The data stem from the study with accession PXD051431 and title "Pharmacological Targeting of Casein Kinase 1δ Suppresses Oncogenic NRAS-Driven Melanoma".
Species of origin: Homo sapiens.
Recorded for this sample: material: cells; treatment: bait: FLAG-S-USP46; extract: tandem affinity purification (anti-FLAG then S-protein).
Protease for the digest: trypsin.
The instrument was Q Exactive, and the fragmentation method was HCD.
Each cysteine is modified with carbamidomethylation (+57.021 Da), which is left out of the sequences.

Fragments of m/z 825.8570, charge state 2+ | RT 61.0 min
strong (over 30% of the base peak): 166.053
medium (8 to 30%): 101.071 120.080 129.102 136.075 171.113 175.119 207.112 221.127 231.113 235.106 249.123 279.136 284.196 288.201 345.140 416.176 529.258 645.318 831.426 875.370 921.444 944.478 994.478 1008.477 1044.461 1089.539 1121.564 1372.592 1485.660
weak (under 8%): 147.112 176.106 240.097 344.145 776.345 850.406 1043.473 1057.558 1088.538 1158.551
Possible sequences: {"FTLDCTHPVEDGIM[Oxidation]": 0.55, "other": 0.45}
Neutral mass: 1649.699 Da
Fragment ions: 120.080 imm(F); 166.053 y1; 171.113 int(GI); 221.127 a2; 231.113 b2-H2O; 249.123 b2; 279.136 y2; 344.145 int(VED); 776.345 y7; 875.370 b7; 1372.592 b12; 1485.660 b13